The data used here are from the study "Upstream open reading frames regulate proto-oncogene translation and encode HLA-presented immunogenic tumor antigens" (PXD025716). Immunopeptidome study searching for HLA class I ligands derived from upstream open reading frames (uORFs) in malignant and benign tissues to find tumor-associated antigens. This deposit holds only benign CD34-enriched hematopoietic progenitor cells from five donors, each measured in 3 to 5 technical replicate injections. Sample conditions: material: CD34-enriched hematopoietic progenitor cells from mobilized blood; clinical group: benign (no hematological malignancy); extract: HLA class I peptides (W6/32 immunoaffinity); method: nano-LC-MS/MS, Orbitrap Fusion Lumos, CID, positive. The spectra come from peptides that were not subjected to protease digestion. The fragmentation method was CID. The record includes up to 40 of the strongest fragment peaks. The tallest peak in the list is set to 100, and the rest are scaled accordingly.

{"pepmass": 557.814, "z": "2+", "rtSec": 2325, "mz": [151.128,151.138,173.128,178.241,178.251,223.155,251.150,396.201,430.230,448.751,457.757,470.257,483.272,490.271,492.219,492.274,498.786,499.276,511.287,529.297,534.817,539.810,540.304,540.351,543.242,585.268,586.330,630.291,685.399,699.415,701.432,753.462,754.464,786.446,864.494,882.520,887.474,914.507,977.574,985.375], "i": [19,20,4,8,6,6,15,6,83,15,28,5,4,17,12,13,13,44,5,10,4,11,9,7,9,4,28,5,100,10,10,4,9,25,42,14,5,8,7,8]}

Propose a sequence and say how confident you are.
{"SLQSLRPSQV": "99%"}

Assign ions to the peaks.
430.230 (y4) | 586.330 (y5) | 699.415 (y6) | 786.446 (y7) | 914.507 (y8) | 457.757 (y8++) | 529.297 (b5) | 685.399 (b6) | 499.276 (b9++) | 448.751 (y8-H2O++) | 511.287 (b5-H2O) | 490.271 (b9-H2O++) | 173.128 (a2)

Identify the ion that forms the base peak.
The signal at m/z 685.399 corresponds to b6, namely the first 6 residues (SLQSLR), charge 1+.

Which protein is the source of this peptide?
WD repeat- and FYVE domain-containing protein 4 (WDFY4, Q6ZS81), residues 2849 to 2858.